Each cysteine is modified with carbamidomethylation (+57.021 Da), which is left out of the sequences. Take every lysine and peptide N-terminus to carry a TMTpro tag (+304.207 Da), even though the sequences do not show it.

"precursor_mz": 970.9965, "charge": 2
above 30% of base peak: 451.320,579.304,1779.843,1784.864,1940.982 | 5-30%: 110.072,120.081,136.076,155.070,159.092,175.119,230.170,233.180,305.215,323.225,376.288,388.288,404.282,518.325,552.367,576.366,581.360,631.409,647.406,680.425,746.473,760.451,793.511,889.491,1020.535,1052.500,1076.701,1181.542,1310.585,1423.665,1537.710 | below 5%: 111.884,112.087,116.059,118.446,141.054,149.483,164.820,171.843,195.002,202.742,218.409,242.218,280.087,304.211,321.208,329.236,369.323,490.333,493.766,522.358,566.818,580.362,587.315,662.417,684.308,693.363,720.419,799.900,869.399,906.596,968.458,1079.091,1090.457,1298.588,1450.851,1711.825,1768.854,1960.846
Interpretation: VNLEEMLNDFWAR
Certainty: 99%
Other contenders: n/a
Mods: only the fixed ones
Precursor error: -0.1 ppm
Order taken from the database: L7-D9, F10-A12
Fragment annotation: 1940.982 [precursor] | 579.304 [y4] | 1537.710 [y12] | 404.282 [b1] | 175.119 [y1] | 305.215 [intact tag] | 120.081 [imm. F] | 376.288 [a1] | 889.491 [b5] | 1181.542 [y9] | 518.325 [b2] | 631.409 [b3] | 760.451 [b4] | 1020.535 [b6] | 1423.665 [y11] | 159.092 [imm. W] | 1052.500 [y8] | 1310.585 [y10] | 112.087 [imm. R-NH3] | 490.333 [a2]

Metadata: Biological source: Python bivittatus. Sample details: material: heart ventricle tissue; mixed: pooled feeding timepoints (TMT multiplex). The protease here was trypsin. The instrument was Q Exactive HF-X. Multiply charged fragments may be listed at their singly charged m/z, since the data were charge-deconvoluted.